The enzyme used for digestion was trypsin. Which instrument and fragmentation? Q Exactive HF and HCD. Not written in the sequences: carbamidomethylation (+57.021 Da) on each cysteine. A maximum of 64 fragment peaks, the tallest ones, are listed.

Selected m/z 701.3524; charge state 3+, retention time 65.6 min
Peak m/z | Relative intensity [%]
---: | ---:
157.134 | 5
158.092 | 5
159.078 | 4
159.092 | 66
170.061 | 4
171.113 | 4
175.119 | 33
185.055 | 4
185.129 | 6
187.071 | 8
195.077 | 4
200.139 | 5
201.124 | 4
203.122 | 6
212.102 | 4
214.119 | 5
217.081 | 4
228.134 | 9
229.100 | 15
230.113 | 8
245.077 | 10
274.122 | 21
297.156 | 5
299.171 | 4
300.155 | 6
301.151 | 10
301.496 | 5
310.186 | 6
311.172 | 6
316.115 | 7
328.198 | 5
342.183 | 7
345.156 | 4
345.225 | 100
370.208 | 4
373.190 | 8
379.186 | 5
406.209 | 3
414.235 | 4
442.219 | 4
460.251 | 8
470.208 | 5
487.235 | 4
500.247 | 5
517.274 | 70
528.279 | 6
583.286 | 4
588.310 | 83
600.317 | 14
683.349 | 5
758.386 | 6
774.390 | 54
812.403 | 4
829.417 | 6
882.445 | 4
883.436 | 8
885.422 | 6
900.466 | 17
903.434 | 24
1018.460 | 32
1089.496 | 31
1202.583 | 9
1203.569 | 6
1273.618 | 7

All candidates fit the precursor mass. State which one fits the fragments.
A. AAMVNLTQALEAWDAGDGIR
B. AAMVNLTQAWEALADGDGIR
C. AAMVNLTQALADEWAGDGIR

The answer is C. Matching the b and y ions to the spectrum gives 14 for A, 12 for B and 17 for C.

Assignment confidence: very high, 99%
Peak assignments: y1 at 175.119 | y3 at 345.225 | y4 at 460.251 | y5 at 517.274 | y6 at 588.310 | y7 at 774.390 | y8 at 903.434 | y9 at 1018.460 | y10 at 1089.496 | y11 at 1202.583 | y12 at 1273.618 | b3 at 274.122 | b4 at 373.190 | b5 at 487.235 | b6 at 600.317 | b8 at 829.417 | b9 at 900.466 | y1-NH3 at 158.092 | y3-NH3 at 328.198 | y5-NH3 at 500.247 | y7-NH3^2 at 379.186 | y8-H2O at 885.422 | b5-NH3 at 470.208 | b6-NH3 at 583.286 | b7-H2O at 683.349 | b8-NH3 at 812.403 | b9-H2O at 882.445 | b9-NH3 at 883.436 | internal AL-CO at 157.134 | internal AD-CO at 159.078 | internal GI at 171.113 | internal AL at 185.129 | internal AD at 187.071 | internal NL-CO at 200.139 | internal TQ-H2O at 212.102 | internal VN at 214.119 | internal DE-CO at 217.081 | internal NL at 228.134 | internal TQ at 230.113 | internal DE at 245.077 | internal LAD at 300.155 | internal TQA at 301.151 | internal ADE at 316.115 | internal LTQA at 414.235 | imm W at 159.092